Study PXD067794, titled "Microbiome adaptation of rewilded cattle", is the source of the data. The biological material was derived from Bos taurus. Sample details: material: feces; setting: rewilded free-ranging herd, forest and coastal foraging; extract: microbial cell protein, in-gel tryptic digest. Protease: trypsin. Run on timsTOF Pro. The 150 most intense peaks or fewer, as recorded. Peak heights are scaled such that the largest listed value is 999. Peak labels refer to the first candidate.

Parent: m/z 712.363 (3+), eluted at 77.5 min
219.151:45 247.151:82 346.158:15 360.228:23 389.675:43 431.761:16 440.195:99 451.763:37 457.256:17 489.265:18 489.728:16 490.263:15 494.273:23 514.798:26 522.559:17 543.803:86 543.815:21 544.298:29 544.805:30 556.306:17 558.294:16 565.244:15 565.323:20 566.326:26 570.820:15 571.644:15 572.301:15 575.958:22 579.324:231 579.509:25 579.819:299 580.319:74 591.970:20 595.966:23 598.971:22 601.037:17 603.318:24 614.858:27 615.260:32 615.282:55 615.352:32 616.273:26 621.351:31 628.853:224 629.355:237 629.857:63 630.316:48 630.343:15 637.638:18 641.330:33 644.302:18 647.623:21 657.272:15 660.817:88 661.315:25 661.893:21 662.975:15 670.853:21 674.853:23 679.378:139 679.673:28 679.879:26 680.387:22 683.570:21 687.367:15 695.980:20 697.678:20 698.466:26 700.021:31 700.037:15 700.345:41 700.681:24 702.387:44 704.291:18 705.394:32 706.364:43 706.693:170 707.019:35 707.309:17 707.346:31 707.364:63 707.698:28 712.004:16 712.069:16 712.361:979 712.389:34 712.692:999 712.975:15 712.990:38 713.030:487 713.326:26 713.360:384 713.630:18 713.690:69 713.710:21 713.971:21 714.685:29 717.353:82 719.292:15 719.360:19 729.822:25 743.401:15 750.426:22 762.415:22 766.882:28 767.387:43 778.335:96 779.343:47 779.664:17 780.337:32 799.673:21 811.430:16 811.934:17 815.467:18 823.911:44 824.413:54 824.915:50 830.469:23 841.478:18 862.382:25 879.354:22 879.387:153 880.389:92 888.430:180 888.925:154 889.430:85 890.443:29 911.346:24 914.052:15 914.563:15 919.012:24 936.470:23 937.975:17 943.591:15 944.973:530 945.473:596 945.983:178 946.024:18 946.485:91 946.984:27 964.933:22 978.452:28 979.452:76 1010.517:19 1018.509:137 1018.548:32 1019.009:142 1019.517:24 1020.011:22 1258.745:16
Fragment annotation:
615.282: y5
778.335: y6 +Y
389.675: y6^2+
879.387: y7 +T
440.195: y7^2+
978.452: y8 +V
489.728: y8^2+
660.817: y11^2+ +RDA
717.353: y12^2+ +I
766.882: y13^2+ +V
823.911: y14^2+ +N
888.430: y15^2+ +E
944.973: y16^2+ +L
630.316: y16^3+
1018.509: y17^2+ +F
360.228: b3 +VFL
489.265: b4 +E
603.318: b5 +N
702.387: b6 +V
815.467: b7 +I
543.803: b9^2+ +RD
579.324: b10^2+ +A
628.853: b11^2+ +V
679.378: b12^2+ +T
862.382: y7-NH3
936.470: y16-NH3^2+
670.853: b12-NH3^2+
219.151: a2
706.364: precursor-H2O^3+
706.693: precursor-NH3^3+
712.361: precursor^3+
629.355: b11^2+ M+1
629.857: b11^2+ M+2
661.315: y11^2+ M+1
679.879: b12^2+ M+1
712.692: precursor^3+ M+1
713.030: precursor^3+ M+2
713.360: precursor^3+ M+3
767.387: y13^2+ M+1
779.343: y6 M+1
824.413: y14^2+ M+1
824.915: y14^2+ M+2
880.389: y7 M+1
888.925: y15^2+ M+1
889.430: y15^2+ M+2
945.473: y16^2+ M+1
1019.009: y17^2+ M+1
1019.517: y17^2+ M+2
1020.011: y17^2+ M+3
Peptide matches:
1. VFLENVIRDAVTYMEHAK	high
Theoretical neutral mass: 2134.0881 Da | Share of listed intensity explained: 71% | Cleavages seen: 12 of 17 | Source protein: Histone H4 (LOC526226, G3N2B8) | Location: 61-78 | Protein's organism: Bos taurus | Order not shown by the fragments: R8-D9, M14-K18